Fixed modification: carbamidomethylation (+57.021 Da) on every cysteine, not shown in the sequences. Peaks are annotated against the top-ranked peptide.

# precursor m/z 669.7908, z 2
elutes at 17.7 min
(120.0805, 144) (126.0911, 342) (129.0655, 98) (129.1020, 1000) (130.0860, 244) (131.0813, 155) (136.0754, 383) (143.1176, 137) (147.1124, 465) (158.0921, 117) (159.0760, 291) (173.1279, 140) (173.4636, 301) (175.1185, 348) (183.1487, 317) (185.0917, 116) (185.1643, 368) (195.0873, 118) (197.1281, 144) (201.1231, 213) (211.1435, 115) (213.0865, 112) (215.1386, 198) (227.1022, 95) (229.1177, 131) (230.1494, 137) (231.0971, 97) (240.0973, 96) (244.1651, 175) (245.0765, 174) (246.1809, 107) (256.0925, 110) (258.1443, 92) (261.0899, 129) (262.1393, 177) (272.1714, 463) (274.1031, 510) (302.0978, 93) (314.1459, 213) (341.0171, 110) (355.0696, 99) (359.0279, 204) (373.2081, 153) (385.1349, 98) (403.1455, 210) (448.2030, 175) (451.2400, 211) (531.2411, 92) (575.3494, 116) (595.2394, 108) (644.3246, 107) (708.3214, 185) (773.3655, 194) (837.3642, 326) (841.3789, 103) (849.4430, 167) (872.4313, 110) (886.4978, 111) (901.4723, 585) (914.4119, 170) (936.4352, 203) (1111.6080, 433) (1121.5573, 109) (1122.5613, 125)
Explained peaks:
  147.11 y1
  262.14 y2
  448.20 y4
  595.24 y5
  708.32 y6
  837.36 y7
  936.44 y8
  159.08 b2
  274.10 b3
  403.15 b4
  129.10 y1-H2O
  130.09 y1-NH3
  531.24 y5-CH4SO
  644.32 y6-CH4SO
  773.37 y7-CH4SO
  872.43 y8-CH4SO
  256.09 b3-H2O
  385.13 b4-H2O
  131.08 a2
  302.10 GDE internal
Candidate sequences: {"TGDEVELM[Oxidation]ADDK": 0.99}
Formula: C53H87N13O25S
Theoretical neutral mass: 1337.5657 Da
Error: +1.0 ppm
Matched intensity: 37%
Backbone bonds with an ion: 9 of 11
Precursor neutral mass: 1337.567 Da
Order not shown by the fragments: T1-G2, A9-D10

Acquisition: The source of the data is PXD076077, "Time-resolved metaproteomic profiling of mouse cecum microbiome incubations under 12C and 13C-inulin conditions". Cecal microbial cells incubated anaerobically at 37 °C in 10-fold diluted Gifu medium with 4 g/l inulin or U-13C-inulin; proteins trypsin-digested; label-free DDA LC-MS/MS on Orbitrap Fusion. The peptides result from digestion with trypsin. Acquisition: HCD on Orbitrap Fusion.